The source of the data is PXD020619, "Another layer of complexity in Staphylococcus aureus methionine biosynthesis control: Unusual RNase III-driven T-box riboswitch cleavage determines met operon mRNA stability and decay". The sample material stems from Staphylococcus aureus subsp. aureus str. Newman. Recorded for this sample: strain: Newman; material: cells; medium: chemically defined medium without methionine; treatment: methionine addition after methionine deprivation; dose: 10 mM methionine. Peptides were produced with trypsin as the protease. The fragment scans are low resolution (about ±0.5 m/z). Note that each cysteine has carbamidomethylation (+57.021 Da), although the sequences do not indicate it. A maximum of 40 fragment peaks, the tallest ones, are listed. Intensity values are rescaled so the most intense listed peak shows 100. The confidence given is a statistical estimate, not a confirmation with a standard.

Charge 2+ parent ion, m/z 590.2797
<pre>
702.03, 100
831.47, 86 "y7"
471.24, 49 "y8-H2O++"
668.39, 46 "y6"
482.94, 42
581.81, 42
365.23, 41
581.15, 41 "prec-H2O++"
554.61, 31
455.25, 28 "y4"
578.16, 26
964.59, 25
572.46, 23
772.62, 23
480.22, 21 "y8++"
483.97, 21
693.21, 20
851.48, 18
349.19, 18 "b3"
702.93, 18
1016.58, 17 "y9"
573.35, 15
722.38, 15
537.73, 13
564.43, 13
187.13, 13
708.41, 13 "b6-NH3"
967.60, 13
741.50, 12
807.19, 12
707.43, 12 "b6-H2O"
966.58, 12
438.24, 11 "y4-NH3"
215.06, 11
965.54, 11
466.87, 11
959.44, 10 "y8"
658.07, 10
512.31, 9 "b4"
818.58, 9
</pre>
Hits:
- YGQYNVNGEK[Label:13C(6)15N(2)], probability 99%
Theoretical neutral mass: 1178.5448 Da
Explained intensity: 38%
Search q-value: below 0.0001
From protein: Isoleucine--tRNA ligase (ileS, A6QG93)
Protein positions: 251-260
Observed mass: 1178.545 Da
Residues the ladder does not order: N5-V6, N7-K10